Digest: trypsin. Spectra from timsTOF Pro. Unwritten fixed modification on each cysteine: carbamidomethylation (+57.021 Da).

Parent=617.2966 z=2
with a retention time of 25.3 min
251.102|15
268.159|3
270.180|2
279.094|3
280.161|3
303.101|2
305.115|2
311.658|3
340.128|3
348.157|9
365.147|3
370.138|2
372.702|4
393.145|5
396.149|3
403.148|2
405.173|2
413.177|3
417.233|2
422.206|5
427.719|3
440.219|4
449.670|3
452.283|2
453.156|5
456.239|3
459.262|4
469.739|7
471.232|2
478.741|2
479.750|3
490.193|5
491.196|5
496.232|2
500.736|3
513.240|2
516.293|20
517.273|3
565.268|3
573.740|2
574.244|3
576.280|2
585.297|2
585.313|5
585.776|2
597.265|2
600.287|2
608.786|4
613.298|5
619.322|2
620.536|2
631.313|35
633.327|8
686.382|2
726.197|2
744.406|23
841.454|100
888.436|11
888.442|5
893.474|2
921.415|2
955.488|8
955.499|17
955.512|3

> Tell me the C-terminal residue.
R, arginine.

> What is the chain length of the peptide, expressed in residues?
Residue count: 11.

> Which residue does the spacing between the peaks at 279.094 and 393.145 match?
The step is 114.051; asparagine (N) has residue mass 114.043 and matches it.

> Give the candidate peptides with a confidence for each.
DYNPLN(+0.98)GGVQR
Posterior probability: 98%

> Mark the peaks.
y4+: 459.262
y5+: 516.293
y6+: 631.313
y7+: 744.406
y7++: 372.702
y8+: 841.454
y9+: 955.499
b2+: 279.094
b3+: 393.145
b4+: 490.193
y9-NH3++: 469.739
a2+: 251.102
a3+: 365.147
p-NH3++: 608.786

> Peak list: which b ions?
b2, b3 and b4.